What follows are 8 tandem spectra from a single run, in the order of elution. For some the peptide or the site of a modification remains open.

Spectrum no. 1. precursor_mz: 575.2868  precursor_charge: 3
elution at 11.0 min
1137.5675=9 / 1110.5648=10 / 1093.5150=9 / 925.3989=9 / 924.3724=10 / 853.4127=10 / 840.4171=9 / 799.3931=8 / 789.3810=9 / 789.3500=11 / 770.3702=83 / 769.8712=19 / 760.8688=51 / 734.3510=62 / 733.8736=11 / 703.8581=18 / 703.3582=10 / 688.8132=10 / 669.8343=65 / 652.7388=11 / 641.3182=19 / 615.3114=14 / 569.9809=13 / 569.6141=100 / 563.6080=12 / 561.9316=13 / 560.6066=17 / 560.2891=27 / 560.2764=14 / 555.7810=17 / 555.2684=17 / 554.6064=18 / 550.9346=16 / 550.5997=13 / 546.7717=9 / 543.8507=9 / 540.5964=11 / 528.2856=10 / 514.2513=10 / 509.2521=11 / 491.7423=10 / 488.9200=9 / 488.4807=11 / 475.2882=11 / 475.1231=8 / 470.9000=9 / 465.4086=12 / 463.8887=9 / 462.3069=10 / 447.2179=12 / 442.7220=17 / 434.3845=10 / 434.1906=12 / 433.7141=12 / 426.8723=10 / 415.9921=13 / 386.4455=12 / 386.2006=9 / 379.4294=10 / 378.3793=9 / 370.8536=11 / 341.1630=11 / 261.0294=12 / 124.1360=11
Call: (cam)-KAEGGGGGGRPGAPAAGDGK
Probability correct: 0.80
Alternative assignments: K(cam)AEGGGGGGRPGAPAAGDGK - 0.10
These differ only in where the modification sits.
Marked peaks for the leading candidate: [(447.2179, "y5"), (615.3114, "y7"), (840.4171, "y10"), (1110.5648, "y13"), (555.7810, "y13^2+"), (641.3182, "y16^2+"), (669.8343, "y17^2+"), (734.3510, "y18^2+"), (769.8712, "y19^2+"), (386.2006, "b3"), (442.7220, "b10^2+"), (555.2684, "b13^2+"), (703.3582, "b17^2+"), (760.8688, "b18^2+"), (789.3810, "b19^2+"), (433.7141, "b10-H2O^2+"), (546.7717, "b13-NH3^2+"), (569.6141, "p-NH3^3+")]

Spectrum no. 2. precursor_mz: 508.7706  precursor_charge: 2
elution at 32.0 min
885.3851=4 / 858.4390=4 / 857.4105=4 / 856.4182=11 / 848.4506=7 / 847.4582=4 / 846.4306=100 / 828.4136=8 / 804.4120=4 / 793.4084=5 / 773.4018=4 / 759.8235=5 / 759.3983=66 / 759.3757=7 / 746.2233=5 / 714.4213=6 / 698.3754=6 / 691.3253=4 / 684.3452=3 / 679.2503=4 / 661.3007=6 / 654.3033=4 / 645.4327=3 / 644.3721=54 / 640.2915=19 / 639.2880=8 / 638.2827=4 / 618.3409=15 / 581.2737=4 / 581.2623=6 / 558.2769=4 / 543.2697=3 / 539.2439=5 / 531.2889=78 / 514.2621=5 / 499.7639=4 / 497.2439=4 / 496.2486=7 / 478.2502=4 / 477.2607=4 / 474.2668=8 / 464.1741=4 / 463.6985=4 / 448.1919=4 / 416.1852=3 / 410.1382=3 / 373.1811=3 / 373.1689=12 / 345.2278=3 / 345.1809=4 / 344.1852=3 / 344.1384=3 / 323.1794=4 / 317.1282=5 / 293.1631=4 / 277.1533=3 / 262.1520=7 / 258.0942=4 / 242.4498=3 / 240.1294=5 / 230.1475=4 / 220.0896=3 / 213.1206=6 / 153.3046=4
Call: none found

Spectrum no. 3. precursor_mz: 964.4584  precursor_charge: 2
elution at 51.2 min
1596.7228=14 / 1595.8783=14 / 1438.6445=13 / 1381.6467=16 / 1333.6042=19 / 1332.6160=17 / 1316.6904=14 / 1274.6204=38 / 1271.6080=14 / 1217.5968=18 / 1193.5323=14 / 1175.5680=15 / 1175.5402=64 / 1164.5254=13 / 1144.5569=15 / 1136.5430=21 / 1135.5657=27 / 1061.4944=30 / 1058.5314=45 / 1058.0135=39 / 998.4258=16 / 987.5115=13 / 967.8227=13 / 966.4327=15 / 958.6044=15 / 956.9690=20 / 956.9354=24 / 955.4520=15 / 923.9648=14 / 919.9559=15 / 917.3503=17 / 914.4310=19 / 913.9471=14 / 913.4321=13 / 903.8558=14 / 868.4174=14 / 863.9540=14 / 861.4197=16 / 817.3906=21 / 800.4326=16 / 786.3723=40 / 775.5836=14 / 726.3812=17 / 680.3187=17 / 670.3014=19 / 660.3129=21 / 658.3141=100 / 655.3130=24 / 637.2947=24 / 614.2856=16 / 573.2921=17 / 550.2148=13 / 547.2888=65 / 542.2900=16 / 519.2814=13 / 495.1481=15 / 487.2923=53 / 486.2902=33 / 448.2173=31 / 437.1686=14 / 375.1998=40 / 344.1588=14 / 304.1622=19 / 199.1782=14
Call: (cam)-LYGGVC(cam)YAGIDTDPELK
Probability correct: 0.40
Marked peaks: [(486.2902, "y4"), (817.3906, "y7"), (987.5115, "y9"), (1058.5314, "y10"), (1381.6467, "y12"), (448.2173, "b4"), (547.2888, "b5"), (998.4258, "b9"), (955.4520, "p-H2O^2+")]

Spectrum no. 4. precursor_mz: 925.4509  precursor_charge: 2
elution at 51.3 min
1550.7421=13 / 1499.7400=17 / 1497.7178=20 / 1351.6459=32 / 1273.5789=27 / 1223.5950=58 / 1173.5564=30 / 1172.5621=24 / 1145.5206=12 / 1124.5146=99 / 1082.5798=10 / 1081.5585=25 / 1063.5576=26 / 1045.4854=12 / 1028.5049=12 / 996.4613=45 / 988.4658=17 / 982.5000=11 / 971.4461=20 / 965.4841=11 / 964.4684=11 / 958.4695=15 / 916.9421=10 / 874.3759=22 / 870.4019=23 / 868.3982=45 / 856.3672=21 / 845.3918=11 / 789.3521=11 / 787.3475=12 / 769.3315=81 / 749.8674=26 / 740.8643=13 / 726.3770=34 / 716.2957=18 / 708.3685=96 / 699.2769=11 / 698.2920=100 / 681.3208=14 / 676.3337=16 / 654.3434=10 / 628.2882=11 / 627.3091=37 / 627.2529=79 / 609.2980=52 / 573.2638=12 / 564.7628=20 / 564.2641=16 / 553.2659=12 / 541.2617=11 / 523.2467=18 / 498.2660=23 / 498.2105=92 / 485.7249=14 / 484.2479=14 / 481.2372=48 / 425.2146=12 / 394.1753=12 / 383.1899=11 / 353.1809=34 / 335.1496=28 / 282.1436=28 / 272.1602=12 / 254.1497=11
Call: E(cam)LAQQVQQVAAEYC(cam)R
Probability correct: 0.35
Alternative assignments: (cam)-ELAQQVQQVAAEYC(cam)R - 0.15
These differ only in where the modification sits.
Marked peaks for the leading candidate: [(335.1496, "y2"), (498.2105, "y3"), (627.2529, "y4"), (698.2920, "y5"), (769.3315, "y6"), (868.3982, "y7"), (996.4613, "y8"), (1124.5146, "y9"), (1223.5950, "y10"), (1351.6459, "y11"), (676.3337, "y11^2+"), (1550.7421, "y13"), (627.3091, "b5"), (726.3770, "b6"), (982.5000, "b8"), (1081.5585, "b9"), (282.1436, "b2-H2O"), (353.1809, "b3-H2O"), (481.2372, "b4-H2O"), (609.2980, "b5-H2O"), (708.3685, "b6-H2O"), (964.4684, "b8-H2O"), (965.4841, "b8-NH3"), (1063.5576, "b9-H2O"), (1497.7178, "b13-H2O"), (272.1602, "a2"), (916.9421, "p-NH3^2+"), (484.2479, "internal QQVQ")]

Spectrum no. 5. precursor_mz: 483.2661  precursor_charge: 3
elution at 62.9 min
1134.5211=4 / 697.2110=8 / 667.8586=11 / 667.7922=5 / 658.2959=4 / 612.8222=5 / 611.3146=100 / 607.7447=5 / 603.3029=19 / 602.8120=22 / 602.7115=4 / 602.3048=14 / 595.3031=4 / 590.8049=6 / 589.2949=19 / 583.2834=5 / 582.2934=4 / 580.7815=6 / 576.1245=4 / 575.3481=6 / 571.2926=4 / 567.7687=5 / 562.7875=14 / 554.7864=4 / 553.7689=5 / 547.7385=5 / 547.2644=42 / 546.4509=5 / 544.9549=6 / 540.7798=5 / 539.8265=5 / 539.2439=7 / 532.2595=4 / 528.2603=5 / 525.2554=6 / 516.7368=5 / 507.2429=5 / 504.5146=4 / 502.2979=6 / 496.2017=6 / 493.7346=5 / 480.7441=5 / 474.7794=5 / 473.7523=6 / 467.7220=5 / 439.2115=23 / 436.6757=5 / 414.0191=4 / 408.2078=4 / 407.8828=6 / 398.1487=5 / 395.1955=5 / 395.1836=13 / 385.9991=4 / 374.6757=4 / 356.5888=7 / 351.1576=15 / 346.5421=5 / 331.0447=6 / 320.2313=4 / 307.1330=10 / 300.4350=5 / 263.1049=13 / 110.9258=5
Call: unassigned

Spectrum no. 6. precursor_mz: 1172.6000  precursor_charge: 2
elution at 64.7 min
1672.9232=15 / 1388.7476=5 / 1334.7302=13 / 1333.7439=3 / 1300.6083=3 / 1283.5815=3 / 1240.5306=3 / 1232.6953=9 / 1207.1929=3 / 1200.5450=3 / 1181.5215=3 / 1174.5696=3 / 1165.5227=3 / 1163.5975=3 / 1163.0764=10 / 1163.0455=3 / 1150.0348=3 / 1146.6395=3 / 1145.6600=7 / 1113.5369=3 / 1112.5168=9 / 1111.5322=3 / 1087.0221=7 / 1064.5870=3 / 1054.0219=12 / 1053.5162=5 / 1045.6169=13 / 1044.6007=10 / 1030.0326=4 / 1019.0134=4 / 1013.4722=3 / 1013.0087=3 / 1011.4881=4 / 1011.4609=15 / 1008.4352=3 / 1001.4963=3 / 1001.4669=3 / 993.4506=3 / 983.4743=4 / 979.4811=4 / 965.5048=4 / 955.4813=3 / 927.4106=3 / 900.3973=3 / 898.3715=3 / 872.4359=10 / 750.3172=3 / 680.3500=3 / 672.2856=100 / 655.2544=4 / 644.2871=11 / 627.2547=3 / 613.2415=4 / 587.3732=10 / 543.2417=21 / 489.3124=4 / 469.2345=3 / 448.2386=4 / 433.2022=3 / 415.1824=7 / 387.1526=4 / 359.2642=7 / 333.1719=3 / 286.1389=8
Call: (cam)-VEEQEPELTSTPNFVVEVIK
Probability correct: 0.75
Marked peaks: [(359.2642, "y3"), (587.3732, "y5"), (1044.6007, "y9"), (1145.6600, "y10"), (1232.6953, "y11"), (1333.7439, "y12"), (1672.9232, "y15"), (965.5048, "y17^2+"), (1030.0326, "y18^2+"), (286.1389, "b2"), (415.1824, "b3"), (543.2417, "b4"), (672.2856, "b5"), (898.3715, "b7"), (1011.4609, "b8"), (1112.5168, "b9"), (1300.6083, "b11"), (655.2544, "b5-NH3"), (993.4506, "b8-H2O"), (1181.5215, "b10-H2O"), (1283.5815, "b11-NH3"), (644.2871, "a5"), (983.4743, "a8"), (1163.5975, "p-H2O^2+"), (387.1526, "internal EEQ")]

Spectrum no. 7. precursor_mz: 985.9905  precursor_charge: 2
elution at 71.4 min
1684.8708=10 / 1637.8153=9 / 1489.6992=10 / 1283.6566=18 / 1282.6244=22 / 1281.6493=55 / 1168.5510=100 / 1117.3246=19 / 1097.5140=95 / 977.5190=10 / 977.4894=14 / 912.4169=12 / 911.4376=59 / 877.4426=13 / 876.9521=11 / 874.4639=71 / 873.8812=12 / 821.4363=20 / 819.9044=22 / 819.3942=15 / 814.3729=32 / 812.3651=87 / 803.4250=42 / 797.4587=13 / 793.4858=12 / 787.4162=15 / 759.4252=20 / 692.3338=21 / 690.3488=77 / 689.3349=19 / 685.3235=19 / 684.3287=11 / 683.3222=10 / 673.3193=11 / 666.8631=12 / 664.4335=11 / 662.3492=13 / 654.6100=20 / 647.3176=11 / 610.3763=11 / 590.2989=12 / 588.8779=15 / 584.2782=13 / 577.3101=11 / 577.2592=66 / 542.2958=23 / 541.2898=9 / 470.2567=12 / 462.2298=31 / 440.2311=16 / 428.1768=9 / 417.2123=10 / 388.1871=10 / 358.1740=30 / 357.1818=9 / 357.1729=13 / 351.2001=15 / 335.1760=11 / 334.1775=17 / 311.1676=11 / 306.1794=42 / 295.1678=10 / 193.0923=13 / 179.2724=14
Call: (cam)-YLQDLLAWVEENQHR
Probability correct: 0.75
Marked peaks: [(440.2311, "y3"), (683.3222, "y5"), (812.3651, "y6"), (911.4376, "y7"), (1097.5140, "y8"), (1168.5510, "y9"), (1281.6493, "y10"), (1637.8153, "y13"), (819.3942, "y13^2+"), (334.1775, "b2"), (462.2298, "b3"), (577.2592, "b4"), (690.3488, "b5"), (803.4250, "b6"), (874.4639, "b7"), (673.3193, "b5-NH3"), (306.1794, "a2"), (662.3492, "a5"), (977.4894, "p-NH3^2+")]

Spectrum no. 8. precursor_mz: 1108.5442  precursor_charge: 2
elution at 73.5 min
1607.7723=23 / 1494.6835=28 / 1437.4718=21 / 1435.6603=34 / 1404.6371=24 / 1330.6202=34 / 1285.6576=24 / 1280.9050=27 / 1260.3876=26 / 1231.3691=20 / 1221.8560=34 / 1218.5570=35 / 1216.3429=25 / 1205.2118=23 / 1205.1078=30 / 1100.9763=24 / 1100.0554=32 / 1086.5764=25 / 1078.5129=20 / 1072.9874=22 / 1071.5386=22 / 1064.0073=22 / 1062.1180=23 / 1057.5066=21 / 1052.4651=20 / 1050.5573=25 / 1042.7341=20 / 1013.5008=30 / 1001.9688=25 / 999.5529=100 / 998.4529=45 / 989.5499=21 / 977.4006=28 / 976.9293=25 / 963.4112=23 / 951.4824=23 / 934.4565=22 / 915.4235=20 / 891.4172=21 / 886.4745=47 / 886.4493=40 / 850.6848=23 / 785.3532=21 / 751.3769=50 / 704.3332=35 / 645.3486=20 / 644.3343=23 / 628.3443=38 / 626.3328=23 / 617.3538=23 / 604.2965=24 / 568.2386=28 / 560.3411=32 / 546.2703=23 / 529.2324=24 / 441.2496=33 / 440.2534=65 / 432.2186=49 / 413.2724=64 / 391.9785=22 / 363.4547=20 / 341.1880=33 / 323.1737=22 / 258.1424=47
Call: (cam)-TVTVWELISSEYFTAEQR
Probability correct: 0.40
Marked peaks: [(432.2186, "y3"), (604.2965, "y5"), (751.3769, "y6"), (1330.6202, "y11"), (258.1424, "b2"), (644.3343, "b5"), (886.4745, "b7"), (999.5529, "b8"), (1086.5764, "b9"), (341.1880, "b3-H2O"), (440.2534, "b4-H2O"), (626.3328, "b5-H2O"), (1100.0554, "p-NH3^2+")]

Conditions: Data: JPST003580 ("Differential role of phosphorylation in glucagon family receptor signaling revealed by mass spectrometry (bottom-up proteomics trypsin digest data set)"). Sample organism: Homo sapiens. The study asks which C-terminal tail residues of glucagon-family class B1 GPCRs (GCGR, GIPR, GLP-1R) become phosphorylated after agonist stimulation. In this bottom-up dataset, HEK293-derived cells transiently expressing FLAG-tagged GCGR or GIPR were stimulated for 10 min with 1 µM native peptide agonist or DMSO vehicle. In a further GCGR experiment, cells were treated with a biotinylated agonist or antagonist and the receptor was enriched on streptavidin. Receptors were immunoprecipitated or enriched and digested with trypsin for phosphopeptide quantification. Conditions of this sample: strain: FreeStyle 293-F; material: cells; treatment: biotinylated GCGR antagonist; dose: 1 µM; time: 10 min. Digest: trypsin.